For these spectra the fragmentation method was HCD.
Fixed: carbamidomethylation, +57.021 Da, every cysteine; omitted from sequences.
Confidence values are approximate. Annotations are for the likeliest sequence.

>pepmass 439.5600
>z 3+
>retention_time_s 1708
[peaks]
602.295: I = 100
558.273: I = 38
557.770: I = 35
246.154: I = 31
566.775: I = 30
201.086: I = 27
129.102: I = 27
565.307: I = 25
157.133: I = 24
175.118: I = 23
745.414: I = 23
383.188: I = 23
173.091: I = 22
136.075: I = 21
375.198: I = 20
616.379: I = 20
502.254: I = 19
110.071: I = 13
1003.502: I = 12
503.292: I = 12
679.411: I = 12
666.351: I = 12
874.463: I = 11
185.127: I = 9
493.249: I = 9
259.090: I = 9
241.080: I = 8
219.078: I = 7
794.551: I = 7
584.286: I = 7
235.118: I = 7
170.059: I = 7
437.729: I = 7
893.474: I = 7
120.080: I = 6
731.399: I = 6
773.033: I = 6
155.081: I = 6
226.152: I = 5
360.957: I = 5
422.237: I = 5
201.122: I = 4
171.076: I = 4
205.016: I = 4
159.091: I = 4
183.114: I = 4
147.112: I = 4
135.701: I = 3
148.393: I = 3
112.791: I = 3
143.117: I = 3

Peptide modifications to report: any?
No modification to report.

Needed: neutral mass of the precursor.
Mass (neutral) 1315.658 Da, computed as (m/z − 1.00728) × 3.

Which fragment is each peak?
175.118 y1+ +R; 246.154 y2+ +A; 375.198 y3+ +E; 503.292 y4+ +K; 616.379 y5+ +L; 745.414 y6+ +E; 874.463 y7+ +E; 437.729 y7++; 1003.502 y8+ +E; 502.254 y8++; 566.775 y9++ +E; 602.295 y10++ +A; 185.127 b2+ +IA; 493.249 y8-H2O++; 557.770 y9-H2O++; 157.133 a2+; 173.091 internal AE-CO; 201.086 internal AE; 241.080 internal EE-H2O; 259.090 internal EE; 558.273 y9-H2O++ isotope

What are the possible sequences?
1. IAEEEELKEAR, probability 0.99

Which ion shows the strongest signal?
m/z 602.295 is identified as y10++, representing the last 10 residues (AEEEELKEAR), charge 2+.

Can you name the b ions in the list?
b2.

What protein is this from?
FERM domain-containing protein 3 (FRMD3, A2A2Y4), residues 495 to 505.